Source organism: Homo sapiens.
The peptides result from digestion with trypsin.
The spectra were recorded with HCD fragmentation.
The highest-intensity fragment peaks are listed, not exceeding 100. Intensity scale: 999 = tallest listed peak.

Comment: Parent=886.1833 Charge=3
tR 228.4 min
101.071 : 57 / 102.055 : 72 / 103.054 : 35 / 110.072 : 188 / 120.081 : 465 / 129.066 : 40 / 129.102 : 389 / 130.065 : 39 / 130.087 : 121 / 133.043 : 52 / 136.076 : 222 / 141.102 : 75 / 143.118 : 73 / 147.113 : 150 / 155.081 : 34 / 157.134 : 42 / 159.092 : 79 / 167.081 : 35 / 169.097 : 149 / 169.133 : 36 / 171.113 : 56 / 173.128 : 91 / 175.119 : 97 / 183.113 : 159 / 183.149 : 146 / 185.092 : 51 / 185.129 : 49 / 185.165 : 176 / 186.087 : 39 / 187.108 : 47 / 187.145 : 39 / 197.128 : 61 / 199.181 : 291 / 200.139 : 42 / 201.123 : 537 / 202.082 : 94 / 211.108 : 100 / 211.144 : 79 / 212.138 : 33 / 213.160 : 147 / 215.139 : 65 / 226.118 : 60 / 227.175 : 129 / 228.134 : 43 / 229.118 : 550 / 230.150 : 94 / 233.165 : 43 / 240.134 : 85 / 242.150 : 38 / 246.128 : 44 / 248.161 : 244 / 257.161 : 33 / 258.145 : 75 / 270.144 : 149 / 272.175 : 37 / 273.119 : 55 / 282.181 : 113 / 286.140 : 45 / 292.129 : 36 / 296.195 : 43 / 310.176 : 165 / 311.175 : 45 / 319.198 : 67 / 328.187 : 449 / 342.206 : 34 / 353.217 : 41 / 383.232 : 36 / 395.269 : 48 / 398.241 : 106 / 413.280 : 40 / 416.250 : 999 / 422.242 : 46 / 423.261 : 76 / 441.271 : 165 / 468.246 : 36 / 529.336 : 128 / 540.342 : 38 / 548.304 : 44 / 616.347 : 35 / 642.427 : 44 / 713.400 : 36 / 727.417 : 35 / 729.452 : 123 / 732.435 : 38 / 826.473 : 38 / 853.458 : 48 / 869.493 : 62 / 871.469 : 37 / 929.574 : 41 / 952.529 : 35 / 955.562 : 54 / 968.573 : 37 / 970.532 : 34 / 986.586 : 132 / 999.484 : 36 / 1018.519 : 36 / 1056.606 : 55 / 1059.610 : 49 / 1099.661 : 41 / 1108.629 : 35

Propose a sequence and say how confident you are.
EVVIVSATRTPIGSFLGSLSLLPATK
Posterior probability: 0.99

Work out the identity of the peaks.
416.250 -> y4, 229.118 -> b2, 201.123 -> a2, 120.081 -> immonium F, 328.187 -> b3, 129.102 -> y1-H2O, 199.181 -> int. LL-CO, 248.161 -> y2, 185.165 -> int. VI-CO, 310.176 -> b3-H2O, 441.271 -> b4, 147.113 -> y1, 169.097 -> int. PA, 270.144 -> int. PAT, 213.160 -> int. VI, 183.149 -> int. PI-CO, 986.586 -> y10, 227.175 -> int. LL, 529.336 -> y5, 729.452 -> y7, 130.087 -> y1-NH3, 282.181 -> int. LPA, 398.241 -> y4-H2O, 211.108 -> b2-H2O, 230.150 -> y2-H2O, 240.134 -> int. VSA-H2O, 211.144 -> int. PI, 423.261 -> b4-H2O, 258.145 -> int. VSA, 141.102 -> int. PA-CO, 143.118 -> int. IG-CO, 102.055 -> a1, 319.198 -> y3, 171.113 -> int. IG, 1056.606 -> b10, 955.562 -> b9, 395.269 -> int. LLPA, 187.108 -> int. VS, 642.427 -> y6, 1099.661 -> y11, 929.574 -> y9, 413.280 -> a4, 540.342 -> b5, 968.573 -> y10-H2O, 383.232 -> int. LPAT, 292.129 -> int. GSF, 1108.629 -> y22²⁺

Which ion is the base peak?
The peak at m/z 416.250 is y4: the last 4 residues (PATK), charge 1+.

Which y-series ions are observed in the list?
y1, y2, y3, y4, y5, y6, y7, y9, y10, y11 and y22.

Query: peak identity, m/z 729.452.
Ion y7 is the peak at m/z 729.452: the last 7 residues (SLLPATK), charge 1+.